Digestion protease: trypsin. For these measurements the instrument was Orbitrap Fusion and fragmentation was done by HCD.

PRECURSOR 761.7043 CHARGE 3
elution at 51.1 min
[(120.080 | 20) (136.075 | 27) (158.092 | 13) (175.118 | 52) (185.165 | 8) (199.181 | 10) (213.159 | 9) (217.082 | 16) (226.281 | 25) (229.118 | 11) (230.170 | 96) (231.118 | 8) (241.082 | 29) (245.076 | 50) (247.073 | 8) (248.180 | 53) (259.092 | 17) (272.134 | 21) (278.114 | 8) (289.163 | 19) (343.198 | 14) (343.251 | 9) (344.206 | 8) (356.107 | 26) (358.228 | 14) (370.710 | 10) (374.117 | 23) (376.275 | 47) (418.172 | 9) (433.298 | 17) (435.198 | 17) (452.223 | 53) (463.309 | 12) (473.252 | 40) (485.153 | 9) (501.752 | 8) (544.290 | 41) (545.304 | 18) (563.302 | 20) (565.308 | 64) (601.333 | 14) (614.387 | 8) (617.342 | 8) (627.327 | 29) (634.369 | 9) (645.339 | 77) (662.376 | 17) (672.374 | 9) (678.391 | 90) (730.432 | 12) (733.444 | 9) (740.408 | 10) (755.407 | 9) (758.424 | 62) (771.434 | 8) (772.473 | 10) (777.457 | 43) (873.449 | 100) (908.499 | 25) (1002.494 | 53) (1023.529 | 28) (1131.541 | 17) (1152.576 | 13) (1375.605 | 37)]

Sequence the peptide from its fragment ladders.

The precursor ion (m/z 761.7043, charge 3+) has a neutral mass of 2282.091 Da.

Take water plus a proton (19.018) as the start and read the y series from the C-terminus:
y1 175.118: +156.100 = R
y2 289.163: +114.045 = N
y3 452.223: +163.060 = Y
y4 565.308: +113.085 = L/I
y5 678.391: +113.083 = L/I
y6 777.457: +99.066 = V
y7 908.499: +131.042 = M
y8 1023.529: +115.030 = D
y9 1152.576: +129.047 = E
What remains between the final y ion and the whole peptide (MH+)? 1130.52 = residues left unassigned

b series, read from the N-terminus, starting from a proton (1.007):
b1 358.228: +357.221 = Q with the terminal +229.16
b2 473.252: +115.024 = D
b3 544.290: +71.038 = A
b4 645.339: +101.049 = T
b5 758.424: +113.085 = L/I
b6 873.449: +115.025 = D
b7 1002.494: +129.045 = E
b8 1131.541: +129.047 = E
b10 1375.605: +244.064 = a gap (could be D + E, in either order)

Record: peptide (tmt)-QDATLDEEEDMVIIYNR, matched; mass 2282.094 Da, calculated. The steps do not tell L from I, so the letters chosen there are not shown by the ladders.

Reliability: firm
Peak identities: y1 175.118, y2 289.163, y3 452.223, y4 565.308, y5 678.391, y6 777.457, y7 908.499, y8 1023.529, y9 1152.576, b1 358.228, b2 473.252, b3 544.290, b4 645.339, b5 758.424, b6 873.449, b7 1002.494, b8 1131.541, b10 1375.605, y1-NH3 158.092, y2-NH3 272.134, y3-NH3 435.198, b4-H2O 627.327, b5-H2O 740.408, a4 617.342, a5 730.432, int. VI-CO 185.165, int. VI 213.159, int. DE-CO 217.082, int. LD 229.118, int. MV 231.118, int. EE-H2O 241.082, int. DE 245.076, int. DM 247.073, int. EE 259.092, int. YN 278.114, int. DEE-H2O 356.107, int. DEE 374.117, Imm-Y 136.075, tag ion 230.170